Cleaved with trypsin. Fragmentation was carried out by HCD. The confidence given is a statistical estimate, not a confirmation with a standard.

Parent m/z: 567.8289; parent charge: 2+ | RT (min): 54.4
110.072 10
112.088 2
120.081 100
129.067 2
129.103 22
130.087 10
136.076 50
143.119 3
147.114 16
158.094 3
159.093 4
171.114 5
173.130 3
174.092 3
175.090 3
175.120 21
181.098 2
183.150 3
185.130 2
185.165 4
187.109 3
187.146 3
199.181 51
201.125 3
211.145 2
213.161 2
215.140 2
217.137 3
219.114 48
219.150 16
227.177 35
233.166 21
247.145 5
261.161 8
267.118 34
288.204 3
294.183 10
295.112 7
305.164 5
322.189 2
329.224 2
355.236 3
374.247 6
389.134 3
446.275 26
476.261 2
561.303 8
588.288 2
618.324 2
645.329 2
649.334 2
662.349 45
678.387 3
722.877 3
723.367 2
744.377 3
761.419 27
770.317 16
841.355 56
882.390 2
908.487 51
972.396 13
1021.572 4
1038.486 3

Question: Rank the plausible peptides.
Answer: LLFVTDGTLR - 0.99

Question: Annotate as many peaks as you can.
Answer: 120.081 [imm F] | 908.487 [y8] | 199.181 [a2] | 662.349 [y6] | 227.177 [b2] | 761.419 [y7] | 446.275 [y4] | 233.166 [int LF-CO] | 175.120 [y1] | 219.150 [int FV-CO] | 561.303 [y5] | 261.161 [int LF] | 374.247 [b3] | 247.145 [int FV] | 1021.572 [y9] | 201.125 [int VT] | 158.094 [y1-NH3] | 173.130 [int VT-CO] | 187.146 [int TL-CO] | 288.204 [y2] | 112.088 [imm R-NH3] | 645.329 [y6-NH3] | 215.140 [int TL]

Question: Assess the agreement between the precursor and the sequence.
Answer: Theoretical m/z 567.8295; mass error -1.1 ppm.